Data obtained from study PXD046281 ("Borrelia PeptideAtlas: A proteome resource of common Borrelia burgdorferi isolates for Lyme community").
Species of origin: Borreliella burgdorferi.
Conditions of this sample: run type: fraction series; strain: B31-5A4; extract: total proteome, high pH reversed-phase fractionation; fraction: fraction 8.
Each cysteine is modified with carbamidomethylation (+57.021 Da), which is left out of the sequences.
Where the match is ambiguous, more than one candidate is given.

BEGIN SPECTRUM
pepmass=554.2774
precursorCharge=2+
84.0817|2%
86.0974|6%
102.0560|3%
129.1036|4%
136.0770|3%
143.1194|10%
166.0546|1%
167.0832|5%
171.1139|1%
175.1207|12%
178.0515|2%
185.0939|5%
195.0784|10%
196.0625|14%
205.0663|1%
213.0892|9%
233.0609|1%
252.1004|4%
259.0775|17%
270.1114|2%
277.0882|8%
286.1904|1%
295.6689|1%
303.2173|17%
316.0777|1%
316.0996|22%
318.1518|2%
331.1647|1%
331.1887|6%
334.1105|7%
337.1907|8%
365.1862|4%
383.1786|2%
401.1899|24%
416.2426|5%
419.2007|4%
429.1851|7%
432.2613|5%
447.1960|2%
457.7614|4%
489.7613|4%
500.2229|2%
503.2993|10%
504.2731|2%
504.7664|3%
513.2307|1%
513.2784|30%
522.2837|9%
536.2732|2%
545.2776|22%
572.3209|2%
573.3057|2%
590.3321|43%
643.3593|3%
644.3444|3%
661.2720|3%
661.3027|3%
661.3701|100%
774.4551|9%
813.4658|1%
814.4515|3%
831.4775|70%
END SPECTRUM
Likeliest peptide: EM(+15.99)GIASAEKR, very high, 99%
PTMs: oxidation on M2; Bonds covered: 9 of 9; Neutral mass: 1106.540 Da; Order not fixed by the main ion series: none
Marked peaks: 84.0817 imm. K-NH3, 86.0974 imm. L/I, 102.0560 a(1), 143.1194 internal GI-CO, 171.1139 internal GI, 175.1207 y(1), 205.0663 internal M(+15.99)G, 213.0892 b(2)-CH4SO, 259.0775 b(2)-H2O, 270.1114 b(3)-CH4SO, 277.0882 b(2), 286.1904 y(2)-NH3, 295.6689 y(5)++, 303.2173 y(2), 316.0996 b(3)-H2O, 318.1518 internal M(+15.99)GI, 331.1887 y(6)++, 334.1105 b(3), 416.2426 y(8)++, 419.2007 a(4), 429.1851 b(4)-H2O, 432.2613 y(3), 447.1960 b(4), 457.7614 y(9)-CH4SO++, 489.7613 y(9)++, 500.2229 b(5)-H2O, 503.2993 y(4), 522.2837 precursor-CH4SO++, 545.2776 precursor-H2O++, 572.3209 y(5)-H2O, 573.3057 y(5)-NH3, 590.3321 y(5), 643.3593 y(6)-H2O, 644.3444 y(6)-NH3, 661.3701 y(6), 774.4551 y(7), 813.4658 y(8)-H2O, 814.4515 y(8)-NH3, 831.4775 y(8)